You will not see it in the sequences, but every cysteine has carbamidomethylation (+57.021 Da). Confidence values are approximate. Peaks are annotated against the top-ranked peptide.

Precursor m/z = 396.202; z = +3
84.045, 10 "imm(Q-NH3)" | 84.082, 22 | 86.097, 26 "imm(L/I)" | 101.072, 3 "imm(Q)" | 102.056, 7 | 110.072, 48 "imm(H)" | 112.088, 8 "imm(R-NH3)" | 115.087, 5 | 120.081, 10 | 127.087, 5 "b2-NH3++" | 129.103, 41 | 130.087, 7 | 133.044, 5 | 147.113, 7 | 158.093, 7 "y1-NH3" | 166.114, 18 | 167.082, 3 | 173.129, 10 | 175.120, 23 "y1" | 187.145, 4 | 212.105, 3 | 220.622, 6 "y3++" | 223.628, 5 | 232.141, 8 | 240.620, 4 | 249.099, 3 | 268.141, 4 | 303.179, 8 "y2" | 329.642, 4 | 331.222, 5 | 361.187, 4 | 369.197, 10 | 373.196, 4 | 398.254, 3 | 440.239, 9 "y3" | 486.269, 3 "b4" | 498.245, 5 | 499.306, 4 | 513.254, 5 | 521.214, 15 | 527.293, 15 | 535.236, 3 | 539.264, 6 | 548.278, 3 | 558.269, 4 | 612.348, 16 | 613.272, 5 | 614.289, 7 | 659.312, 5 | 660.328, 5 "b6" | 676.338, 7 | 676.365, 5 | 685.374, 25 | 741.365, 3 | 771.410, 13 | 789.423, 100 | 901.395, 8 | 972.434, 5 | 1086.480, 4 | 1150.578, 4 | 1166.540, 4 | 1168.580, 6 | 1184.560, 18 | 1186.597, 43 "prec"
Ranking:
- LRDTSSSHQR | almost certain, 99%
Mods: none
Elemental formula: C46H79N19O18
Theoretical neutral mass: 1185.5850 Da
Backbone bonds with an ion: 5 of 9
Protein: ATP-dependent 6-phosphofructokinase (pfkA, Q9Z6C3)
Organism: Enterobacter cloacae

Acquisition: The sample comes from Enterobacter cloacae. Sample conditions: strain: ATCC 23355; material: cell lysate; extract: streptavidin enrichment of click-labelled proteins. The digest was prepared with trypsin. Recorded on Q Exactive Plus. These are deconvoluted peaks, so an ion of higher charge, the precursor included, can appear at its 1+ m/z.